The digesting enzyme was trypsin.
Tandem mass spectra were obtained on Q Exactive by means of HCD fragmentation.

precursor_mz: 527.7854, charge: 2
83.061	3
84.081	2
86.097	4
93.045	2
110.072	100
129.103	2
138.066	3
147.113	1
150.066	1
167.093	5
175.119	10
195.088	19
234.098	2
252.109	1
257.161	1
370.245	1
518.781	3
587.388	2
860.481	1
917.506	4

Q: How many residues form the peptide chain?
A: It contains 10 residues.

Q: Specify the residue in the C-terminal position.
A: R, that is, arginine.

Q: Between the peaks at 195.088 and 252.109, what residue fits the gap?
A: Observed difference: 57.021. Matching residue: glycine (G). Residue mass: 57.021.

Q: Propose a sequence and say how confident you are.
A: HGGTDTVLVR, 99%

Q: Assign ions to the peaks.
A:
86.097,imm(L/I)
110.072,imm(H)
167.093,a2
175.119,y1
195.088,b2
234.098,b3-H2O
252.109,b3
257.161,y2-NH3
370.245,y3-NH3
518.781,precursor-H2O^2
587.388,y5
860.481,y8
917.506,y9